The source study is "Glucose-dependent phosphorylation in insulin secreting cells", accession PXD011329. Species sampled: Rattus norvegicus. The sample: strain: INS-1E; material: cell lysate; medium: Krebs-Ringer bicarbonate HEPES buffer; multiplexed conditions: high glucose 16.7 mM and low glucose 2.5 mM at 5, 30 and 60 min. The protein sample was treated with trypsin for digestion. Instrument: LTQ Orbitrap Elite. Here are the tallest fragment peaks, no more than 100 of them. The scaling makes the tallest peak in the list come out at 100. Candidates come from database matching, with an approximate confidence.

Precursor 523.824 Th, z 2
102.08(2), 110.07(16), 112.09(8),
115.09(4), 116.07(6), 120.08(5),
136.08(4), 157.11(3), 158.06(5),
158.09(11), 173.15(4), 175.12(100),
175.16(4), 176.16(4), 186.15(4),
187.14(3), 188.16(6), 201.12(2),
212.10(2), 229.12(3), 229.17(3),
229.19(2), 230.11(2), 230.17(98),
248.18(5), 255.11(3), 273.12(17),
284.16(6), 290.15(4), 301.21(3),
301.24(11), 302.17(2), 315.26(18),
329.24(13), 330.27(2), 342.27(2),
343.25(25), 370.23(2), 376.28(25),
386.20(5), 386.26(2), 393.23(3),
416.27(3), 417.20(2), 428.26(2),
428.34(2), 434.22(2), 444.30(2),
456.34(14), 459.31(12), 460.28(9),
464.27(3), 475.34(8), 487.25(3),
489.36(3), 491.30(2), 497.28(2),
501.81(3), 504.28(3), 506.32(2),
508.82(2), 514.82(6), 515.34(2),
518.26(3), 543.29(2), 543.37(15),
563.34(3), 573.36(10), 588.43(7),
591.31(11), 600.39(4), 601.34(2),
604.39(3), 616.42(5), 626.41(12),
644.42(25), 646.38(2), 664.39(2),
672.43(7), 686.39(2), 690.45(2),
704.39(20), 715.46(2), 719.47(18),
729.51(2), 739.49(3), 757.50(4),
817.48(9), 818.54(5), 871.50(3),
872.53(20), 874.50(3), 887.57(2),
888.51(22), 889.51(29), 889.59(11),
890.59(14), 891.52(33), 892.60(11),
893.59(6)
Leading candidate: (tmt)-ILSTIDR
Confidence in the match: 99%
Modifications: a TMT 6/10/11-plex tag on the N-terminus
Chemical formula: C43[13C]4H84N11[15N]O14
Theoretical neutral mass: 1045.6334 Da
Matched intensity: 51%
Backbone bonds with an ion: 6 of 6
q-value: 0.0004
Protein: 26S proteasome regulatory subunit 6B (Psmc4, Q63570)
Location: 115-121
Organism: Rattus norvegicus
Ion assignments:
112.09 → immonium R-NH3
157.11 → y1-H2O
158.09 → y1-NH3
175.12 → y1
230.17 → tag ion
273.12 → y2-NH3
284.16 → LST-H2O internal
290.15 → y2
302.17 → LST internal
315.26 → a1
343.25 → b1
386.20 → y3-NH3
417.20 → STID internal
428.34 → a2
456.34 → b2
487.25 → y4-NH3
504.28 → y4
514.82 → precursor-H2O^2+
543.37 → b3
591.31 → y5
616.42 → a4
626.41 → b4-H2O
644.42 → b4
686.39 → y6-H2O
704.39 → y6
729.51 → a5
739.49 → b5-H2O
757.50 → b5
872.53 → b6